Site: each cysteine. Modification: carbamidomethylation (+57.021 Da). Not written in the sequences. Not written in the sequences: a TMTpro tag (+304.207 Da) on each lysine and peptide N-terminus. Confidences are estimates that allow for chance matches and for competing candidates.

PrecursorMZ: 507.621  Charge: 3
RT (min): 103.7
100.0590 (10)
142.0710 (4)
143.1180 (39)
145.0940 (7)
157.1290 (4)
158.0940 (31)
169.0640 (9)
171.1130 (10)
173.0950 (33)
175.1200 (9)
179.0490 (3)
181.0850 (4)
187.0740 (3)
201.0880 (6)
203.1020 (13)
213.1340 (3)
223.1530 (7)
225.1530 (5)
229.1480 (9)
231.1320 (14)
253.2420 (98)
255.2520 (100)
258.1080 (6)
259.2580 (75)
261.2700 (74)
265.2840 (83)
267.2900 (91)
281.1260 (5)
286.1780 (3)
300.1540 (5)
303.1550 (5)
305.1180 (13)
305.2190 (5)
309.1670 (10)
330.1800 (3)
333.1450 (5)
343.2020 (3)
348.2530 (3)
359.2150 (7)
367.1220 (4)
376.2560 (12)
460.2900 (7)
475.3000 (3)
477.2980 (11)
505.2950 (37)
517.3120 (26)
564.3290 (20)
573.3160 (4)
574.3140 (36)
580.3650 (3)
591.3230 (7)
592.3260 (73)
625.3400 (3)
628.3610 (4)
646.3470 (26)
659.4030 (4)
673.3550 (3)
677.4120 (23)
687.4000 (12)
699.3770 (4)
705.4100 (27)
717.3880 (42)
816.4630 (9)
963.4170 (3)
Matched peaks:
| m/z | ion |
|---|---|
| 158.0940 | y1-NH3 |
| 175.1200 | y1 |
| 258.1080 | int AEG |
| 286.1780 | int LAT |
| 330.1800 | y3-NH3 |
| 343.2020 | int GLAT |
| 348.2530 | a1 |
| 376.2560 | b1 |
| 460.2900 | y4 |
| 477.2980 | a2 |
| 505.2950 | b2 |
| 517.3120 | y5 |
| 564.3290 | a3 |
| 573.3160 | y11++ |
| 574.3140 | b3-H2O |
| 592.3260 | b3 |
| 646.3470 | y6 |
| 687.4000 | b4-H2O |
| 699.3770 | y7-H2O |
| 705.4100 | b4 |
| 717.3880 | y7 |
| 816.4630 | y8 |
Peptide: AESLVAEGLATR
Conf.: fairly high
Formula: C59[13C]7H114N16[15N]2O22
Calculated monoisotopic mass: 1519.8531 Da
Matched intensity: 33%
Cleavages seen: 9 of 11
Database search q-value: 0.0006
Residues whose order the peaks leave open: L9-T11

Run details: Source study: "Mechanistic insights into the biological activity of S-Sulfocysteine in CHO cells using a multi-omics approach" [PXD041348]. organism=Cricetulus griseus. The sample: run type: fraction series; strain: CHO-K1 GS; material: cells; extract: tryptic peptides, high pH reversed-phase fraction; fraction: fraction 2. Proteins were proteolysed with trypsin. Instrument for these spectra: timsTOF Pro.